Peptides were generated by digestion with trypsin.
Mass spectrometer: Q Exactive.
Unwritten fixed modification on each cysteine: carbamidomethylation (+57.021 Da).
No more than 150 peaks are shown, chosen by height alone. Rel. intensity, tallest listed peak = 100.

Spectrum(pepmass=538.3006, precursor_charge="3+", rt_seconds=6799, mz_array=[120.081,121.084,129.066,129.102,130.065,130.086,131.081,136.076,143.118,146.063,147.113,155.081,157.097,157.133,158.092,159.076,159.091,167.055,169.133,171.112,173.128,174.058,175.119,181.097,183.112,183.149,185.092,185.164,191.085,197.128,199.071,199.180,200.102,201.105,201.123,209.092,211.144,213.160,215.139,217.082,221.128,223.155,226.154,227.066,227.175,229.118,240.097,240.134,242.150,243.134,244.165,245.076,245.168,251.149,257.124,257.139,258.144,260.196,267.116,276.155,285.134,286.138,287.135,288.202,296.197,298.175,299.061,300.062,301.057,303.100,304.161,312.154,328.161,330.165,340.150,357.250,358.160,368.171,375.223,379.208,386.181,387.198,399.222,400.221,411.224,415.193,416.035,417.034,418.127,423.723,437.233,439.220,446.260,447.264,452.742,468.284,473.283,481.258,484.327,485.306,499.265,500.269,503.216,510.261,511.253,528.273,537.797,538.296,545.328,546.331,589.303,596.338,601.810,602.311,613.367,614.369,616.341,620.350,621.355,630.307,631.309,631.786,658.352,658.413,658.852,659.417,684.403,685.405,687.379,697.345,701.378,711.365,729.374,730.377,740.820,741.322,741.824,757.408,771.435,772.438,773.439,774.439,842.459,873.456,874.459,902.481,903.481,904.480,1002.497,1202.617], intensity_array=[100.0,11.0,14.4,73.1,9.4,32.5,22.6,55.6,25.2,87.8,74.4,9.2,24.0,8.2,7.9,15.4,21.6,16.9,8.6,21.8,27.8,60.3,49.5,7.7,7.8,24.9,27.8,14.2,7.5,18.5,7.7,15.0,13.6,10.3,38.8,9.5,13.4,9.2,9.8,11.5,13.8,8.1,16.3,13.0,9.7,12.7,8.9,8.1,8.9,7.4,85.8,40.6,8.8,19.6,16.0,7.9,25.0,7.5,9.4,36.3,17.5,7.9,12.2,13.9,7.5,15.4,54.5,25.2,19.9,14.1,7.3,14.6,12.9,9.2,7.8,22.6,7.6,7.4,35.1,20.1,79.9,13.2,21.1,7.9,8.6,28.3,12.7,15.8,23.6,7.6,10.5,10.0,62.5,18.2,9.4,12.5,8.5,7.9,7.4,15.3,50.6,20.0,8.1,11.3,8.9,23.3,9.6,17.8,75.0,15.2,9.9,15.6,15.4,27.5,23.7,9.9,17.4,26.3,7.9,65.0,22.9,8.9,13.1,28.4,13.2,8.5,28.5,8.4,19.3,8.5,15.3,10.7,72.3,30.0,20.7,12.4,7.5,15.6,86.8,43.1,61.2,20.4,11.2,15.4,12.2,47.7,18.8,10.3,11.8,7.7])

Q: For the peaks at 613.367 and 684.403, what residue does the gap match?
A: Difference 71.036, in line with alanine (A) (residue mass 71.037).

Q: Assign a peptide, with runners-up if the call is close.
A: TFHIMVISAQQLPK
Assignment confidence: secure, 99%

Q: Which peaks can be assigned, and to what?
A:
ion	m/z
immonium F	120.081
y7+	771.435
y2+	244.165
b3+	386.181
y1+	147.113
y1-H2O+	129.102
b6+	729.374
b5+	630.307
b4+	499.265
y7+ iso1	772.438
y1-NH3+	130.086
b6+ iso1	730.377
y6+	684.403
internal SAQQ	415.193
a5+	602.311
y5+	613.367
b5+ iso1	631.309
y3+	357.250
b4+ iso1	500.269
parent+++	538.296
y2-H2O+	226.154
y5-NH3+	596.338
y4+	485.306
a6+	701.378
a2+	221.128
internal AQQ	328.161
y4-NH3+	468.284
internal SAQ	287.135
b7+	842.459
immonium F iso1	121.084
b6-H2O+	711.365
y5+ iso1	614.369
y2+ iso1	245.168
y6+ iso1	685.405
internal ISAQ	400.221
b4-H2O+	481.258
b3-H2O+	368.171